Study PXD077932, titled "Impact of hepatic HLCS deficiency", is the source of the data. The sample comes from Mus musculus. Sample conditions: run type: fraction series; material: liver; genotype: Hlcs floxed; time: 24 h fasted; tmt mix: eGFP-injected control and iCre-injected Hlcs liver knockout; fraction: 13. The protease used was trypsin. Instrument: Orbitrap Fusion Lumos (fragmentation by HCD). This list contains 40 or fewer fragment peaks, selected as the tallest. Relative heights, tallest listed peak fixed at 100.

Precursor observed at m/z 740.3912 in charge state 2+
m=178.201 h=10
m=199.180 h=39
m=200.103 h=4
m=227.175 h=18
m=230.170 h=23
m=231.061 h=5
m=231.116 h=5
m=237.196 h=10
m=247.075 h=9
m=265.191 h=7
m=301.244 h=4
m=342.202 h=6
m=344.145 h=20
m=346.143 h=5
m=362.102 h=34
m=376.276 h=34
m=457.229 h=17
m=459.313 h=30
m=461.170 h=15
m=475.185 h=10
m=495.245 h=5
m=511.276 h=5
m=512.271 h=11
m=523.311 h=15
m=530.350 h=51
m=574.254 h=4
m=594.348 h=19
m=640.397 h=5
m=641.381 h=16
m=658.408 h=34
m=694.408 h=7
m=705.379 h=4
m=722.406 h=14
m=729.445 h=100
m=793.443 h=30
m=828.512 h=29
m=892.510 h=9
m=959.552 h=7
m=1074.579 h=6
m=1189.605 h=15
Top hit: LIDDMVAQAM(ox)K(tmt)
ID confidence: 99%
Precursor mass error: +0.2 ppm | Explained intensity: 84% | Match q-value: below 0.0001 | Protein: Isocitrate dehydrogenase [NADP] cytoplasmic (Idh1, O88844) | Organism: Mus musculus | Order taken from the database: none
Fragment annotation: y1 at 376.276 | y2 at 523.311 | y3 at 594.348 | y4 at 722.406 | y5 at 793.443 | y6 at 892.510 | b2 at 227.175 | b3 at 342.202 | b4 at 457.229 | y2-CH4SO at 459.313 | y3-CH4SO at 530.350 | y4-CH4SO at 658.408 | y4-NH3 at 705.379 | y5-CH4SO at 729.445 | y6-CH4SO at 828.512 | y7-CH4SO at 959.552 | y8-CH4SO at 1074.579 | y9-CH4SO at 1189.605 | a2 at 199.180 | int. IDD at 344.145 | int. DMV at 346.143 | int. DDM at 362.102 | int. DDMV at 461.170 | int. IDDM at 475.185 | tag ion at 230.170